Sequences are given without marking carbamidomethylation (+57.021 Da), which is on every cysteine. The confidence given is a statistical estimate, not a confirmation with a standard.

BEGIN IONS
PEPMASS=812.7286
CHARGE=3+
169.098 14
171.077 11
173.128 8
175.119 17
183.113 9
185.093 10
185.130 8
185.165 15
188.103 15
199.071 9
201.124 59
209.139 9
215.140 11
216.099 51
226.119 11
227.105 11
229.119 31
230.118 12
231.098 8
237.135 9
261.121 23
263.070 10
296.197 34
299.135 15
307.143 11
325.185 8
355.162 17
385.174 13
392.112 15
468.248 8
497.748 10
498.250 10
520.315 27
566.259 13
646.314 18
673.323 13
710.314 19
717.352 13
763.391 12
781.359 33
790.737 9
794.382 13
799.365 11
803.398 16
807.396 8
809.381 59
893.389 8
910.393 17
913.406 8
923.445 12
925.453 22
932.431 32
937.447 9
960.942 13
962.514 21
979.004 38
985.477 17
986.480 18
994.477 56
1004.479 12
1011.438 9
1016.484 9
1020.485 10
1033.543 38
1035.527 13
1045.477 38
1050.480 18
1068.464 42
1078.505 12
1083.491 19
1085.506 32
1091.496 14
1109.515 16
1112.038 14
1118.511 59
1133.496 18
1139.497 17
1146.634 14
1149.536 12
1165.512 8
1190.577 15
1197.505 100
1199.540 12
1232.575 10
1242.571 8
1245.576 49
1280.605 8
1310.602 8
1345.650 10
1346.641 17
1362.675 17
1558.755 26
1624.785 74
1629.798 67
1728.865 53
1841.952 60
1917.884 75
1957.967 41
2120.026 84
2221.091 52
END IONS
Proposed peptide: NTTYDLVANVVHDGKPTEGSYR
Estimated probability: 0.99
Modified residues: none; Theoretical neutral mass: 2435.1717 Da; Precursor error: -3.2 ppm; Explained intensity: 31%; Source protein: Ubiquitin carboxyl-terminal hydrolase 39 (usp39, A1A5Z2); Protein positions: 424-445; Taxon: Danio rerio; Order not shown by the fragments: N1-T2, N9-V10, V11-H12, G14-K15, P16-Y21
Fragment ions:
2120.03 → y19
1629.80 → y15
1841.95 → y17
809.38 → y7
994.48 → y9
1728.87 → y16
2221.09 → y20
216.10 → b2
979.00 → y18^2
1558.76 → y14
175.12 → y1
1109.52 → y10
299.14 → b3-H2O
188.10 → a2
1091.50 → y10-H2O
385.17 → int PTEG
673.32 → y12^2
1345.65 → y12
498.25 → y9^2+i
497.75 → y9^2
199.07 → b2-NH3
807.40 → b7

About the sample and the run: Organism of origin: Danio rerio. Recorded for this sample: material: regenerating mandible tissue. Proteins were proteolysed with trypsin. MS used: Q Exactive HF. Where isotope peaks gave a fragment's charge, it was converted to its singly charged m/z.